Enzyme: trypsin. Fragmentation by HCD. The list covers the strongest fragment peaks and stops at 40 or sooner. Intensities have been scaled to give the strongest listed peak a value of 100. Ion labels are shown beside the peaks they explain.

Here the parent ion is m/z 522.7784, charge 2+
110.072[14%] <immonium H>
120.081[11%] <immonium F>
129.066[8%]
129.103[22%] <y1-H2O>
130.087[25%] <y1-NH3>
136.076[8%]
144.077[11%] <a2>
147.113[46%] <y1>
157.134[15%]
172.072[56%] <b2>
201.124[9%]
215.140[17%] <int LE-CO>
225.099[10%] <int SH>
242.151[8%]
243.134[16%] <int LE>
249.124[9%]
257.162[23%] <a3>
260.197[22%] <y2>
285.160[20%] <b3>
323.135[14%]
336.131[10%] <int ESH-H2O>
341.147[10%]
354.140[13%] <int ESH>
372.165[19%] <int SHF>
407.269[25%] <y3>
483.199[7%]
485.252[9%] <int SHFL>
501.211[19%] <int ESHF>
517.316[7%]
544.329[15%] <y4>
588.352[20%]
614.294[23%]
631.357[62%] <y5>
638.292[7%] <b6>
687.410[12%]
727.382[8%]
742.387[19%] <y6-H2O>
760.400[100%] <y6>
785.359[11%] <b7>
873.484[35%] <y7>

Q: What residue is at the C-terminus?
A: Lysine, symbol K.

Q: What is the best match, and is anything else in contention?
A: [+43.0058]-GALESHFLK (99%)

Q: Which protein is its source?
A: POU domain, class 3, transcription factor 1 (POU3F1, Q03052), residues 352 to 360; it is shared, with other genes numbering 2.